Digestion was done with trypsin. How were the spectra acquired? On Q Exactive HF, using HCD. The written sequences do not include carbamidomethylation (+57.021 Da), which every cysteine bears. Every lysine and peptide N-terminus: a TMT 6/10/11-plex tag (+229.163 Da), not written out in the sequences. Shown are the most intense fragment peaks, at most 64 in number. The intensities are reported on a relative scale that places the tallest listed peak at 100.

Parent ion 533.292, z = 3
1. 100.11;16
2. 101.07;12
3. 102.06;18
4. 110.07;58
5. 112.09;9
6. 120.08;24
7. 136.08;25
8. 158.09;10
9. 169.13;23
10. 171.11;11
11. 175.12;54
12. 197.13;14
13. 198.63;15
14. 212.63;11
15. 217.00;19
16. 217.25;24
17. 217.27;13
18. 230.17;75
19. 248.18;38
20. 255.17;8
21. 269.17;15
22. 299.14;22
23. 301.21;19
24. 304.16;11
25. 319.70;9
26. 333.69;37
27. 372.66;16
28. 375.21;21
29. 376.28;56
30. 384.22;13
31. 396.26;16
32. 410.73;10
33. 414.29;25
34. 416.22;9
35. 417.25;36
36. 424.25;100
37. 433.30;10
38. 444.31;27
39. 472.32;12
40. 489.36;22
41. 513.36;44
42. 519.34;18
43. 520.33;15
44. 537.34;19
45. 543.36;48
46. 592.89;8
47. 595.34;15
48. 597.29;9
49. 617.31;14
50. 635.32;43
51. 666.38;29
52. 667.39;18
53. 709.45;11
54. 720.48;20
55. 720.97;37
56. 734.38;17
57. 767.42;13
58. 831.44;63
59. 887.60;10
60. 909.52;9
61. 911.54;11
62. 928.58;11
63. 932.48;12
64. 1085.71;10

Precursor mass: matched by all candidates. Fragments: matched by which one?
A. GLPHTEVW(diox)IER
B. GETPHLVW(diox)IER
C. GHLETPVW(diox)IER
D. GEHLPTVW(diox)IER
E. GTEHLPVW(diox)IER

GHLETPVW(diox)IER, choice C.

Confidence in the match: fairly high
What each peak is: immonium E 102.06, immonium H 110.07, immonium R-NH3 112.09, y1-NH3 158.09, int. PV-CO 169.13, y1 175.12, int. PV 197.13, b2^2 212.63, cleaved tag 230.17, b3^2 269.17, y2 304.16, b4^2 333.69, b5-H2O^2 375.21, b5^2 384.22, a2 396.26, y6^2 416.22, y3 417.25, b2 424.25, b3 537.34, y4-H2O 617.31, y4 635.32, b4 666.38, y5 734.38, b5 767.42, y6 831.44, y7 932.48